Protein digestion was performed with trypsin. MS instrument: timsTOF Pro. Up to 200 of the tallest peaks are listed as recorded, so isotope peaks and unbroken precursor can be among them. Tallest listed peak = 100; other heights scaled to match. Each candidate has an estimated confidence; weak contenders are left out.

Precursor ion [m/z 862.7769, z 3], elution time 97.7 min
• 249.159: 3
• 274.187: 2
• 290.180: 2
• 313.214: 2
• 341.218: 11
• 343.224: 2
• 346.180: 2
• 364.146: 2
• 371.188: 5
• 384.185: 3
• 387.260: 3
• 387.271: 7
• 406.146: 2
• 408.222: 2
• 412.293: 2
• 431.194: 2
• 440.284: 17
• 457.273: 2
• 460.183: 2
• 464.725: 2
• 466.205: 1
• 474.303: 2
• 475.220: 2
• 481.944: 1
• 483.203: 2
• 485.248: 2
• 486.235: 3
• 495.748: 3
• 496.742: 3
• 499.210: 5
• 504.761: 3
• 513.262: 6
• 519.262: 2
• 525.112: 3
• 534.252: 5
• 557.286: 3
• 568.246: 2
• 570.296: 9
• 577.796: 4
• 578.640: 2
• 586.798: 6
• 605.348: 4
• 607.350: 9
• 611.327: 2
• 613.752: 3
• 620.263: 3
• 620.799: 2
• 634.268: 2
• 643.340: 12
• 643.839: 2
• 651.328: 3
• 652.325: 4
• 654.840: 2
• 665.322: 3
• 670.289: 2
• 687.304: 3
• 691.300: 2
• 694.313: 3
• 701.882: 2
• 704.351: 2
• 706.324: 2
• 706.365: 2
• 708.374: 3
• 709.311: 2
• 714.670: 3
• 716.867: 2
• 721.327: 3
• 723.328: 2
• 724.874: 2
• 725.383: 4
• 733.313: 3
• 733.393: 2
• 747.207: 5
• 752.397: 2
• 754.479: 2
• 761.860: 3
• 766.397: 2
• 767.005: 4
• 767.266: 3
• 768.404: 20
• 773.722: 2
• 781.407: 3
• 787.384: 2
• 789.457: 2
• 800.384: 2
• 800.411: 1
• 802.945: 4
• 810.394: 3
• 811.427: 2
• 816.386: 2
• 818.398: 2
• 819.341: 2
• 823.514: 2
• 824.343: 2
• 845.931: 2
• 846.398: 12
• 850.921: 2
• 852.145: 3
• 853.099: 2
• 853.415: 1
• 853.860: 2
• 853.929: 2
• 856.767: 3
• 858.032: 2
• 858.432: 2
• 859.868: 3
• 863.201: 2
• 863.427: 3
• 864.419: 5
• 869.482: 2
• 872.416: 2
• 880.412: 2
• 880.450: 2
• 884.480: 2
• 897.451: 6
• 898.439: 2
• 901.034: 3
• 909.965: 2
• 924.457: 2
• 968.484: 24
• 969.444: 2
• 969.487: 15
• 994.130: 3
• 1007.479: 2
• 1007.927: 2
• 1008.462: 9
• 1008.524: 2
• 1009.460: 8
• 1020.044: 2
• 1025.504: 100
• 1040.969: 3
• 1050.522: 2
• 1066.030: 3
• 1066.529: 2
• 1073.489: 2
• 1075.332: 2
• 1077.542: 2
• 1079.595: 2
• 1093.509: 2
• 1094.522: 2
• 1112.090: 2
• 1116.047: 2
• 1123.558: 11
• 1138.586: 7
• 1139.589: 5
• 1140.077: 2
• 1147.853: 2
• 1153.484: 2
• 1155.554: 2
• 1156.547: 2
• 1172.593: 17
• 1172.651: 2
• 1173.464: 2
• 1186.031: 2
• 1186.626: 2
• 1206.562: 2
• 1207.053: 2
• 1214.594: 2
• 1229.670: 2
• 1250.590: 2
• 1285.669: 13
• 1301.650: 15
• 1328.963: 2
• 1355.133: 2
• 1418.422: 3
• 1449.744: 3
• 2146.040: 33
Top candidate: LVQVPANTDSFLYLGAEYMSIVR
Confidence: 99%
Molecular formula: C118H184N28O35S
Calculated mass: 2585.3200 Da
Share of listed intensity explained: 44%
Backbone bonds with an ion: 14 of 22
Protein match: Serotransferrin (tfa, A0A8D0AFZ3)
Peak assignments:
| m/z | ion |
|---|---|
| 274.187 | y2 |
| 341.218 | b3 |
| 364.146 | internal-AEY |
| 384.185 | internal-PANT |
| 387.271 | y3 |
| 412.293 | a4 |
| 440.284 | b4 |
| 457.273 | y4-NH3 |
| 474.303 | y4 |
| 499.210 | internal-PANTD |
| 513.262 | y9++ |
| 605.348 | y5 |
| 651.328 | y11++ |
| 768.404 | y6 |
| 781.407 | y13++ |
| 856.767 | parent-H2O+++ |
| 880.412 | y7-NH3 |
| 897.451 | y7 |
| 924.457 | y16-NH3++ |
| 968.484 | y8 |
| 969.487 | y8 isotope |
| 1025.504 | y9 |
| 1123.558 | y20++ |
| 1138.586 | y10 |
| 1139.589 | y10 isotope |
| 1155.554 | b11-NH3 |
| 1156.547 | b11-NH3 isotope |
| 1172.593 | b11 |
| 1285.669 | b12 |
| 1301.650 | y11 |